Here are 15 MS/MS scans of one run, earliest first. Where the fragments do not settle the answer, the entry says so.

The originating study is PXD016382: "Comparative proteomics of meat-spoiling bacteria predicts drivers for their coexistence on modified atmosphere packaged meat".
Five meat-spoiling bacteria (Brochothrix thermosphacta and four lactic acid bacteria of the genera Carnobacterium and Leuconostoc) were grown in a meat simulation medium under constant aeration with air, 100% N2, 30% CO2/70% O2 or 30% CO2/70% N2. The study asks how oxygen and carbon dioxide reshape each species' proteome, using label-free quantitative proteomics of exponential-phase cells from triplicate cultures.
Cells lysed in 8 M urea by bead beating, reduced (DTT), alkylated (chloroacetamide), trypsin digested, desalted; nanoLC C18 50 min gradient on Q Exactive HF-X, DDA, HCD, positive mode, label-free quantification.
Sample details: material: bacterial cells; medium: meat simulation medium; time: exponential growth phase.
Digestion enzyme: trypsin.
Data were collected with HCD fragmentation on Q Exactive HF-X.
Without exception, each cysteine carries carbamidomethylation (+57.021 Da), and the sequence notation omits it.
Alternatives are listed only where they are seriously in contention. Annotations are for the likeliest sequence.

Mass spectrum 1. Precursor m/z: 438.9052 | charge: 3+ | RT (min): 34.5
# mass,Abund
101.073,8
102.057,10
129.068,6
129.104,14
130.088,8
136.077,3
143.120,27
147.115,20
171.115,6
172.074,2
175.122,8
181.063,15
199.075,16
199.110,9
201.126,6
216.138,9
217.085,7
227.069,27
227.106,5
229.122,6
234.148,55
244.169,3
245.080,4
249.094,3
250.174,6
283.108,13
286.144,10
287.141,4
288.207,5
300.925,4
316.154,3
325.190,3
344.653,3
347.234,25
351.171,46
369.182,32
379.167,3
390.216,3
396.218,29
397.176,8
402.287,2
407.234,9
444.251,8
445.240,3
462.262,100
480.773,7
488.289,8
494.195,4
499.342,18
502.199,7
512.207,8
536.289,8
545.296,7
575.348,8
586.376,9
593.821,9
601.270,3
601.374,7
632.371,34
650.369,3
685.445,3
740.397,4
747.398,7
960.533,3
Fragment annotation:
* 175.122 = y1 +R
* 402.287 = y3 +VK
* 499.342 = y4 +P
* 250.174 = y4²⁺
* 586.376 = y5 +S
* 685.445 = y6 +V
* 960.533 = y8 +GW(+31.99)
* 480.773 = y8²⁺
* 545.296 = y9²⁺ +E
* 593.821 = y10²⁺ +P
* 396.218 = y10³⁺
* 129.068 = b2 +GA
* 536.289 = y9-H2O²⁺
* 101.073 = a2
* 102.057 = Imm-E
Peptide matches:
1. GAPEGW(+31.99)VSPVKR: 0.40
Precursor neutral mass: 1313.694 Da

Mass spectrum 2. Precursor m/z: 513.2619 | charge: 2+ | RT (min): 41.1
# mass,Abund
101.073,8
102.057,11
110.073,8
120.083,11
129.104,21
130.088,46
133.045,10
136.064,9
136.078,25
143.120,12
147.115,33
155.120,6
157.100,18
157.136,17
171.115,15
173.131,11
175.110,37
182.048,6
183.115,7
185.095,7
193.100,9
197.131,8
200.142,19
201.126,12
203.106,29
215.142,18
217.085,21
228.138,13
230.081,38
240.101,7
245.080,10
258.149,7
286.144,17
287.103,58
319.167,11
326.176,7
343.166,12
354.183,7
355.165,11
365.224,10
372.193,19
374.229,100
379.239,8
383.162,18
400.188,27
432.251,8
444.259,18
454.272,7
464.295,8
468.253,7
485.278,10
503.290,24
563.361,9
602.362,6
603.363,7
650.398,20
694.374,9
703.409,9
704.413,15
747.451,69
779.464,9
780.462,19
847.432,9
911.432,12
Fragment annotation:
* 147.115 = y1 +K
* 694.374 = y6
* 911.432 = y8 +GC
* 171.115 = b2 +LG
* 130.088 = y1-NH3
* 143.120 = a2
Peptide matches:
1. LGCGLM(+15.99)VMK at M+1: 0.25
2. LGCGLMVM(+15.99)K at M+1: 0.15
Precursor neutral mass: 1024.509 Da (M+1 peak)

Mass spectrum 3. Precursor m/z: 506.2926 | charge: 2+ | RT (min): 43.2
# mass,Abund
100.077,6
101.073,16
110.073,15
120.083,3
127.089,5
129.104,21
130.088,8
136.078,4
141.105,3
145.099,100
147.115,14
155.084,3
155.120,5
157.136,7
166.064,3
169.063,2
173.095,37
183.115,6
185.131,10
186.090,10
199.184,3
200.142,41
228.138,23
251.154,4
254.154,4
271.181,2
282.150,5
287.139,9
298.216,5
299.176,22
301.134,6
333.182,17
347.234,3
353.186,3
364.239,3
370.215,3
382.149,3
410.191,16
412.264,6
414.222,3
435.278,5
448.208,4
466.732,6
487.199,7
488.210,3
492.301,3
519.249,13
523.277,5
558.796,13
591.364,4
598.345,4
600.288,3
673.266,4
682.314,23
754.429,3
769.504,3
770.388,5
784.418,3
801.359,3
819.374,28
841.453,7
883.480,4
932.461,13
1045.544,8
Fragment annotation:
* 435.278 = y3 +FLR
* 492.301 = y4 +G
* 770.388 = y6 +YN(+0.98)
* 883.480 = y7 +L
* 271.181 = y2-NH3
* 120.083 = Imm-F
* 136.078 = Imm-Y
Peptide matches:
1. KLYN(+0.98)GFLR: 0.50
Precursor neutral mass: 1010.571 Da

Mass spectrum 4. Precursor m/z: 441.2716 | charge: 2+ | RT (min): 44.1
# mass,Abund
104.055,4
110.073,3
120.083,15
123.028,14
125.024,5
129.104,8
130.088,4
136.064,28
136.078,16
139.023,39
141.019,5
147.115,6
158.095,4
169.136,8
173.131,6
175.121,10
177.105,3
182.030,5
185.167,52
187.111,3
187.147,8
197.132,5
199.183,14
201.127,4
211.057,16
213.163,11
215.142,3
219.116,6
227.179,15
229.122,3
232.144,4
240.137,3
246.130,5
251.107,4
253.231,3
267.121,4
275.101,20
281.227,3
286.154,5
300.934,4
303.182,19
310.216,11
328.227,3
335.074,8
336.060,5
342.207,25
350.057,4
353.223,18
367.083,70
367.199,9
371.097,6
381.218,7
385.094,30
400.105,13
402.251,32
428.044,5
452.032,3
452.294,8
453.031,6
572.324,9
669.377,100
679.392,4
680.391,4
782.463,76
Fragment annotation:
* 175.121 = y1 +R
* 232.144 = y2 +G
* 303.182 = y3 +A
* 402.251 = y4 +V
* 669.377 = y7 +D(-18.01)GL
* 782.463 = y8 +L
* 213.163 = b2 +VL
* 367.199 = b4 +D(-18.01)G
* 158.095 = y1-NH3
* 286.154 = y3-NH3
* 185.167 = a2
* 381.218 = int(LD(-18.01)GL)
Peptide matches:
1. VLD(-18.01)GLVAGR: 0.85
Precursor neutral mass: 880.529 Da

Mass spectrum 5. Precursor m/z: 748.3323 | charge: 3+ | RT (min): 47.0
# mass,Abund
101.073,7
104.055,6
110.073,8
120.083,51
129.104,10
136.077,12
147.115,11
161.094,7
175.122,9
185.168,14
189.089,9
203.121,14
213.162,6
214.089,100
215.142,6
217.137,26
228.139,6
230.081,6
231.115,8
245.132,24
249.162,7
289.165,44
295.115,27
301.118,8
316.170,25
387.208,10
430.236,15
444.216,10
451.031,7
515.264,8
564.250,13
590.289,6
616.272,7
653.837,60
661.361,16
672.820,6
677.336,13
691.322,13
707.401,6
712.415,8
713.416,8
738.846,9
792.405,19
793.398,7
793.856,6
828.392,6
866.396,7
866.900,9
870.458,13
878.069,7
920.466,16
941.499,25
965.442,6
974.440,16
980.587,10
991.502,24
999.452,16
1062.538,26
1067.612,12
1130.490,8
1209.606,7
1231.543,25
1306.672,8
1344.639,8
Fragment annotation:
* 175.122 = y1 +R
* 289.165 = y2 +N
* 691.322 = y5 +TWD
* 828.392 = y6 +H
* 999.452 = y8 +GN
* 1130.490 = y9 +M
* 1231.543 = y10 +T
* 616.272 = y10²⁺
* 1344.639 = y11 +I
* 672.820 = y11²⁺
* 866.396 = y15²⁺
* 974.440 = y17²⁺ +TD
* 295.115 = b2 +FM(+15.99)
* 793.856 = y13-NH3²⁺
* 965.442 = y17-H2O²⁺
* 231.115 = b2-CH4SO
* 101.073 = Imm-Q
* 104.055 = Imm-M
* 110.073 = Imm-H
* 120.083 = Imm-F
* 866.900 = y15²⁺ isotope
Peptide matches:
1. FM(+15.99)TDGAQMITMGNHTWDNR at M+1: 0.99
From protein: 2'3' and 3'5' cyclic nucleotide monophosphates phosphodiesterase involved in biofilm formation (pdeB, A0A1D2KHD5)
Position in protein: 55-73
Precursor neutral mass: 2241.975 Da (M+1 peak)

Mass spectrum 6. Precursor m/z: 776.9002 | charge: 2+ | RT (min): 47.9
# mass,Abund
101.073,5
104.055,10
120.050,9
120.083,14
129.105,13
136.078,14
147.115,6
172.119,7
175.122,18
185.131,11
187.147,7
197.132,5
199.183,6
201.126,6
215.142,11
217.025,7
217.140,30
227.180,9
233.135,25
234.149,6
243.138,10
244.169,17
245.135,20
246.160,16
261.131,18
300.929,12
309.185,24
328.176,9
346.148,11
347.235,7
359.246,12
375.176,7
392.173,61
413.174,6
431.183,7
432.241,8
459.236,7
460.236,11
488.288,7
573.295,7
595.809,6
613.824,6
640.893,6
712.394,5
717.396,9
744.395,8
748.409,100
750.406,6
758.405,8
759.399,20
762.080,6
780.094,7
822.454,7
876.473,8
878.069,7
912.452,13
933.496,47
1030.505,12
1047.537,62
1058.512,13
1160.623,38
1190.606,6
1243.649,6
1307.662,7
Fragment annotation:
* 175.122 = y1 +R
* 246.160 = y2 +A
* 359.246 = y3 +I
* 488.288 = y4 +E
* 748.409 = y6 +PY
* 876.473 = y7 +Q
* 933.496 = y8 +G
* 1047.537 = y9 +N
* 1160.623 = y10 +I
* 1307.662 = y11 +M(+15.99)
* 245.135 = b2 +ML
* 392.173 = b3 +M(+15.99)
* 1030.505 = y9-NH3
* 328.176 = b3-CH4SO
* 217.140 = a2
* 744.395 = precursor-CH4SO²⁺
* 185.131 = int(IA)
* 215.142 = int(EI-CO)
* 233.135 = int(LM(+15.99)-CO)
* 243.138 = int(EI)
* 261.131 = int(LM(+15.99))
* 375.176 = int(M(+15.99)IN)
* 101.073 = Imm-Q
* 104.055 = Imm-M
* 136.078 = Imm-Y
Peptide matches:
1. MLM(+15.99)INGQPYEIAR at M+1: 0.90
2. M(+15.99)LMINGQPYEIAR at M+1: 0.10
From protein: DUF1027 domain-containing protein (BTBSAS_10106, A0A1D2LL36)
Position in protein: 1-13
Precursor neutral mass: 1551.786 Da (M+1 peak)

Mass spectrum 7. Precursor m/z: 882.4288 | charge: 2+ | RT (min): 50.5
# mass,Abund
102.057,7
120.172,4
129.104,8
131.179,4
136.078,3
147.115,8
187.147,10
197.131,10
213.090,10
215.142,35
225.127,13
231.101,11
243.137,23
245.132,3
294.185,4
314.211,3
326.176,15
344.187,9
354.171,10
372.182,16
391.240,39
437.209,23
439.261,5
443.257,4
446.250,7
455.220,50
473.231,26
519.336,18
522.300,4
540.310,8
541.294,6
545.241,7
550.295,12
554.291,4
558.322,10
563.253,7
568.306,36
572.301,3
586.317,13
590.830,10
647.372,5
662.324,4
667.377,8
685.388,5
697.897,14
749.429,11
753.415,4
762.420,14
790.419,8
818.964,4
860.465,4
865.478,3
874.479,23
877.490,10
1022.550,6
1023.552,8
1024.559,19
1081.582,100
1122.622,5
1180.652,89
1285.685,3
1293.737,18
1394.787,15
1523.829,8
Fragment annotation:
* 147.115 = y1 +K
* 1022.550 = y10
* 136.078 = Imm-Y
* 1023.552 = y10 isotope
* 1024.559 = y10 2nd isotope
Peptide matches:
1. SGSDMYVSLDIGTSTTK at M+2: 0.35
Precursor neutral mass: 1762.843 Da (M+2 peak)

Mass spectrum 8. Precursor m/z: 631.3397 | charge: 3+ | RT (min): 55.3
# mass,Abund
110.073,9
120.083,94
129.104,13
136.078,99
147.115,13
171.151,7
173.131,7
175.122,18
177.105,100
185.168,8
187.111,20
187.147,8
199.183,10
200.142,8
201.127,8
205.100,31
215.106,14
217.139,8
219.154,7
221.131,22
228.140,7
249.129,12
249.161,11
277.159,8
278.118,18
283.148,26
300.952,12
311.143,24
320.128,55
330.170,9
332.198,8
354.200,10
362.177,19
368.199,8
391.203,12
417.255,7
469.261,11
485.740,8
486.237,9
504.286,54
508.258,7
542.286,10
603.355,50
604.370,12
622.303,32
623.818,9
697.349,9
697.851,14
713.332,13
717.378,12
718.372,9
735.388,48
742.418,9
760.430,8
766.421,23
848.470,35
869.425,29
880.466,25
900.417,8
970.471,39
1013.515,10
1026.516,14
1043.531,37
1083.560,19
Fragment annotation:
* 175.122 = y1 +R
* 417.255 = y3 +LE
* 504.286 = y4 +S
* 603.355 = y5 +V
* 766.421 = y6 +Y
* 880.466 = y7 +N
* 1043.531 = y8 +Y
* 508.258 = b4
* 622.303 = b5 +N
* 735.388 = b6 +L
* 368.199 = b6²⁺
* 848.470 = b7 +I
* 717.378 = b6-H2O
* 330.170 = int(SLE)
* 391.203 = int(IYN)
* 110.073 = Imm-H
* 136.078 = Imm-Y
Peptide matches:
1. EHLQNLIYNYVSLER at M+1: 0.98
Precursor neutral mass: 1890.997 Da (M+1 peak)

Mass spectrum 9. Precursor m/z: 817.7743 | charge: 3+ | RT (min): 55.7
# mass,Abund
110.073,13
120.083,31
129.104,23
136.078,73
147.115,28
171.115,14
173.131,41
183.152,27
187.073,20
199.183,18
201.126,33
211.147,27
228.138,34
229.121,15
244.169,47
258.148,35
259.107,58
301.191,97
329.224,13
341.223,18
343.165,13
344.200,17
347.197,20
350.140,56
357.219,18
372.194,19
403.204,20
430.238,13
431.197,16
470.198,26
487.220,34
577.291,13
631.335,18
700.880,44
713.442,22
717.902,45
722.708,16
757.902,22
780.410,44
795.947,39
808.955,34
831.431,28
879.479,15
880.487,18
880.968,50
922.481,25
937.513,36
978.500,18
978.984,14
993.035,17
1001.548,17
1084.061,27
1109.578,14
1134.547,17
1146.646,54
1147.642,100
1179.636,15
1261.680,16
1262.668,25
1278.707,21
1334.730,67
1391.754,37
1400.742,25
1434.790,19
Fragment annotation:
* 147.115 = y1 +K
* 347.197 = y3 +AE
* 1400.742 = y13
* 700.880 = y13²⁺
* 757.902 = y14²⁺ +N
* 831.431 = y15²⁺ +F
* 880.968 = y16²⁺ +V
* 937.513 = y17²⁺ +I
* 1001.548 = y18²⁺ +Q
* 187.073 = b2 +EG
* 350.140 = b3 +Y
* 129.104 = y1-H2O
* 258.148 = y2-H2O
* 993.035 = y18-NH3²⁺
* 431.197 = b4-H2O
* 341.223 = int(VQI)
* 120.083 = Imm-F
* 136.078 = Imm-Y
Peptide matches:
1. EGYVQIVFNPDESKEALAIAEK at M+1: 0.90
From protein: Aspartate--tRNA ligase (aspS, A0A1D2K775)
Position in protein: 44-65
Precursor neutral mass: 2450.301 Da (M+1 peak)

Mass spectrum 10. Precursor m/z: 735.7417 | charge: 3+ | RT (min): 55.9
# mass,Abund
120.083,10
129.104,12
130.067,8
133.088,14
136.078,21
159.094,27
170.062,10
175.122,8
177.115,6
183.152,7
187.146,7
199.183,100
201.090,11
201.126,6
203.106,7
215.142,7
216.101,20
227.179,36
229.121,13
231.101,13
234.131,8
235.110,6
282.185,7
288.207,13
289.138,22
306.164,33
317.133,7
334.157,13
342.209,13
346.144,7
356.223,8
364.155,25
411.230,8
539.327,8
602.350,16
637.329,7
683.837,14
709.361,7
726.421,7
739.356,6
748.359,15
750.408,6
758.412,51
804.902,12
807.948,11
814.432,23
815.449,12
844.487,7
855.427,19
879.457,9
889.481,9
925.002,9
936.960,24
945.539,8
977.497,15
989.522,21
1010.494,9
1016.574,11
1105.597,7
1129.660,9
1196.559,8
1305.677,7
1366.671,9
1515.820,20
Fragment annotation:
* 175.122 = y1 +R
* 288.207 = y2 +L
* 602.350 = y4 +WQ
* 814.432 = y6 +PD
* 977.497 = y7 +Y
* 1105.597 = y8 +K
* 1305.677 = y10 +AE
* 1515.820 = y12 +PI
* 758.412 = y12²⁺
* 807.948 = y13²⁺ +V
* 889.481 = y14²⁺ +Y
* 925.002 = y15²⁺ +A
* 989.522 = y16²⁺ +E
* 227.179 = b2 +LI
* 356.223 = b3 +E
* 199.183 = a2
* 201.090 = int(EA)
* 235.110 = int(AY)
* 282.185 = int(PIA)
* 346.144 = int(EAY-H2O)
* 364.155 = int(EAY)
* 411.230 = int(PIAE)
* 539.327 = int(PIAEK)
* 136.078 = Imm-Y
* 159.094 = Imm-W
Peptide matches:
1. LIEAYVPIAEKYPDWQLR at M+1: 0.99
From protein: Glycosyltransferase family 4 protein (CNY62_02900, A0A1D2KXV3)
Position in protein: 225-242
Precursor neutral mass: 2204.203 Da (M+1 peak)

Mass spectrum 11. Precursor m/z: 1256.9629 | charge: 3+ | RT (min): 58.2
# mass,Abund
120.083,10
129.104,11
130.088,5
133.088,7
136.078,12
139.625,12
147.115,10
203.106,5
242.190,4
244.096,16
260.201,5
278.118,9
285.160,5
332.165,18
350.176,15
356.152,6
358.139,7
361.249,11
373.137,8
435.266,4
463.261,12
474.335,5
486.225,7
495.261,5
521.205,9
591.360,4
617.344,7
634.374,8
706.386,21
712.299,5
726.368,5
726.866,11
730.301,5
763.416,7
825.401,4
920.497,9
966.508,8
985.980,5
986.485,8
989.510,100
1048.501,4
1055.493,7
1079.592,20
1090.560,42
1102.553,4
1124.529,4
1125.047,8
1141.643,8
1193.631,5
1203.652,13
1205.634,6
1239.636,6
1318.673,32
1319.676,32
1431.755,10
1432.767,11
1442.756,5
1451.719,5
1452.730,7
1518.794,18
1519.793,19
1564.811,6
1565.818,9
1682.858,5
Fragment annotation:
* 147.115 = y1 +K
* 260.201 = y2 +I
* 361.249 = y3 +T
* 474.335 = y4 +L
* 634.374 = y5 +C
* 763.416 = y6 +E
* 989.510 = y8 +PE
* 495.261 = y8²⁺
* 1090.560 = y9 +T
* 1203.652 = y10 +L
* 1318.673 = y11 +D
* 1431.755 = y12 +I
* 1518.794 = y13 +S
* 203.106 = b2 +TT
* 350.176 = b3 +F
* 463.261 = b4 +I
* 591.360 = b5 +K
* 706.386 = b6 +D
* 966.508 = b8 +PY
* 1079.592 = b9 +I
* 1193.631 = b10 +N
* 1451.719 = b12 +EE
* 726.368 = b12²⁺
* 1564.811 = b13 +L
* 985.980 = b16²⁺ +YNE
* 129.104 = y1-H2O
* 130.088 = y1-NH3
* 242.190 = y2-H2O
* 617.344 = y5-NH3
* 332.165 = b3-H2O
* 435.266 = a4
* 244.096 = int(NE)
* 278.118 = int(YN)
* 356.152 = int(PEE)
* 358.139 = int(NEN)
* 373.137 = int(NEE)
* 486.225 = int(INEE)
* 521.205 = int(YNEN)
* 120.083 = Imm-F
* 136.078 = Imm-Y
* 726.866 = b12²⁺ isotope
* 986.485 = b16²⁺ isotope
* 1319.676 = y11 isotope
* 1432.767 = y12 isotope
* 1452.730 = b12 isotope
* 1519.793 = y13 isotope
* 1565.818 = b13 isotope
Peptide matches:
1. TTFIKDPYINEELYNENYSIDLTPEECLTIK at M+3: 0.90
From protein: Uncharacterized protein (CNY62_09890, A0A291KI06)
Position in protein: 252-282
Precursor neutral mass: 3767.867 Da (M+3 peak)

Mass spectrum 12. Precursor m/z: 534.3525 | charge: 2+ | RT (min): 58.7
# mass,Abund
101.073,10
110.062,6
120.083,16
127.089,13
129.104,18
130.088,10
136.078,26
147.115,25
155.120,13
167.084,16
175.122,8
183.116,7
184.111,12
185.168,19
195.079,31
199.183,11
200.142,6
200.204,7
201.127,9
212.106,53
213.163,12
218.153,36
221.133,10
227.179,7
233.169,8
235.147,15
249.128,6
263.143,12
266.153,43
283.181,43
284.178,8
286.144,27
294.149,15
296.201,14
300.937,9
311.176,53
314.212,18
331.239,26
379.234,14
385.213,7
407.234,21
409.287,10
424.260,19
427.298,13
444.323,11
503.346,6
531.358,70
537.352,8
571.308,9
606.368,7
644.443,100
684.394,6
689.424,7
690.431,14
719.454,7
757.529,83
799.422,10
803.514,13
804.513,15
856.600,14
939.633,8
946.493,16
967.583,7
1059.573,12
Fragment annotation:
* 147.115 = y1 +K
* 218.153 = y2 +A
* 331.239 = y3 +I
* 444.323 = y4 +I
* 531.358 = y5 +S
* 644.443 = y6 +L
* 757.529 = y7 +I
* 856.600 = y8 +V
* 212.106 = b2 +(+26.02)-QG
* 311.176 = b3 +V
* 424.260 = b4 +I
* 537.352 = b5 +L
* 129.104 = y1-H2O
* 130.088 = y1-NH3
* 200.142 = y2-H2O
* 201.127 = y2-NH3
* 314.212 = y3-NH3
* 427.298 = y4-NH3
* 195.079 = b2-NH3
* 294.149 = b3-NH3
* 407.234 = b4-NH3
* 606.368 = b6-H2O
* 719.454 = b7-H2O
* 127.089 = a1
* 184.111 = a2
* 283.181 = a3
* 185.168 = int(VI-CO)
* 199.183 = int(IL-CO)
* 213.163 = int(VI)
* 227.179 = int(IL)
* 101.073 = Imm-Q
Peptide matches:
1. (+26.02)-QGVILSIIAK: 0.70
Precursor neutral mass: 1066.690 Da

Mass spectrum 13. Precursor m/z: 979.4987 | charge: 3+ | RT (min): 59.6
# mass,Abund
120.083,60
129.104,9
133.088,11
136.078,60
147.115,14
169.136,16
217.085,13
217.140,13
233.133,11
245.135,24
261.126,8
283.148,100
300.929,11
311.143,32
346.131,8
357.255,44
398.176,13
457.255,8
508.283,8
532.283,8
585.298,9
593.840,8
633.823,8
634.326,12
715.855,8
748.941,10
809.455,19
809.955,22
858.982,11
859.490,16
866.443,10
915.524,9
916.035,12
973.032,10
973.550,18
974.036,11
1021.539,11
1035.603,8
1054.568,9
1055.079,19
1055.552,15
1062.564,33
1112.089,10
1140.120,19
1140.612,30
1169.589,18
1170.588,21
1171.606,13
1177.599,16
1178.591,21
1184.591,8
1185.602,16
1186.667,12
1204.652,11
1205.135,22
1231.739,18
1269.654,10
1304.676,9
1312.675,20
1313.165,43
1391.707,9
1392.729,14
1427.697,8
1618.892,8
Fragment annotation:
* 147.115 = y1 +K
* 357.255 = y3 +PL
* 1035.603 = y8
* 1231.739 = y10 +PV
* 809.455 = y14²⁺
* 858.982 = y15²⁺ +V
* 915.524 = y16²⁺ +L
* 973.032 = y17²⁺ +D
* 1054.568 = y18²⁺ +Y
* 1112.089 = y19²⁺ +N(+0.98)
* 1140.612 = y20²⁺ +G
* 1205.135 = y21²⁺ +E
* 1269.654 = y22²⁺ +E
* 1313.165 = y23²⁺ +S
* 311.143 = b2 +FY
* 398.176 = b3 +S
* 129.104 = y1-H2O
* 283.148 = a2
* 217.085 = int(SE)
* 346.131 = int(SEE)
* 120.083 = Imm-F
* 136.078 = Imm-Y
* 809.955 = y14²⁺ isotope
* 859.490 = y15²⁺ isotope
* 1055.079 = y18²⁺ isotope
Peptide matches:
1. FYSEEGN(+0.98)YDLVGNNTPVFFIRDPLK at M+1: 0.60
2. FYSEEGNYDLVGN(+0.98)NTPVFFIRDPLK at M+1: 0.10
3. FYSEEGNYDLVGNN(+0.98)TPVFFIRDPLK at M+1: 0.10
Precursor neutral mass: 2935.474 Da (M+1 peak)

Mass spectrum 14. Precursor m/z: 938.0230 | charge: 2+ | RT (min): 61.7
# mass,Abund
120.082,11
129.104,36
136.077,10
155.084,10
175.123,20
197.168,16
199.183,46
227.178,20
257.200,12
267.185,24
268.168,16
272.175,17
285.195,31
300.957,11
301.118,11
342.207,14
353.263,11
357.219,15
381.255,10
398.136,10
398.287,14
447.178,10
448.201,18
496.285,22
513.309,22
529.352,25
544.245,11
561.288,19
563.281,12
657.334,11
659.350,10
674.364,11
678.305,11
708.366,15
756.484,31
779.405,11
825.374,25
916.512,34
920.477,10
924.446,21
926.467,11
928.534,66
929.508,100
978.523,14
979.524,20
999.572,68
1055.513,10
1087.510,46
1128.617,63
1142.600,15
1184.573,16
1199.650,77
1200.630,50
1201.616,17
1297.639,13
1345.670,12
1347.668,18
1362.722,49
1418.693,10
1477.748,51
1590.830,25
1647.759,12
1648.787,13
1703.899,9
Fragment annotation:
* 175.123 = y1 +R
* 529.352 = y5
* 756.484 = y7 +NI
* 928.534 = y9 +GD
* 999.572 = y10 +A
* 1128.617 = y11 +E
* 1199.650 = y12 +A
* 1362.722 = y13 +Y
* 1477.748 = y14 +D
* 1590.830 = y15 +L
* 285.195 = b2 +(+43.01)-KL
* 398.287 = b3 +L
* 513.309 = b4 +D
* 267.185 = b2-H2O
* 268.168 = b2-NH3
* 381.255 = b3-NH3
* 496.285 = b4-NH3
* 659.350 = b5-NH3
* 257.200 = a2
* 929.508 = precursor-NH3²⁺
* 199.183 = int(LL-CO)
* 227.178 = int(LL)
* 342.207 = int(LLD)
* 136.077 = Imm-Y
Peptide matches:
1. (+43.01)-KLLDYAEAGDNIGALLR: 0.85
From protein: Elongation factor Tu (tuf, A0A1D2KGU1)
Position in protein: 264-280
Precursor neutral mass: 1874.031 Da

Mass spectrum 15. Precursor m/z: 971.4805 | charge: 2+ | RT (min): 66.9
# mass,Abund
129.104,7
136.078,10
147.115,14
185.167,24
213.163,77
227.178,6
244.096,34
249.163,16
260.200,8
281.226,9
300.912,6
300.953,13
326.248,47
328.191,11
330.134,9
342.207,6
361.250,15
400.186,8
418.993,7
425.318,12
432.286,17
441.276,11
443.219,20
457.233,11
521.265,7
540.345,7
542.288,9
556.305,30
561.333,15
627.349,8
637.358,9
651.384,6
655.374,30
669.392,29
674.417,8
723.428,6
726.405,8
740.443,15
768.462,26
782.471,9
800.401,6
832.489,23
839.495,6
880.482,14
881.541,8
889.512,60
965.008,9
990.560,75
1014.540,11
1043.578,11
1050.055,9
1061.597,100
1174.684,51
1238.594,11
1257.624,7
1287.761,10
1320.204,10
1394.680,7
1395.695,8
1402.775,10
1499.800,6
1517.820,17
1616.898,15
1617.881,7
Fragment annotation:
* 147.115 = y1 +K
* 1238.594 = y10
* 1394.680 = y12 +GV
* 244.096 = b2 +DQ
* 400.186 = b4 +VG
* 129.104 = y1-H2O
* 1395.695 = y12 isotope
Peptide matches:
1. DQVGFGVLEAFM(+15.99)HAFEK at M+1: 0.45
Precursor neutral mass: 1940.946 Da (M+1 peak)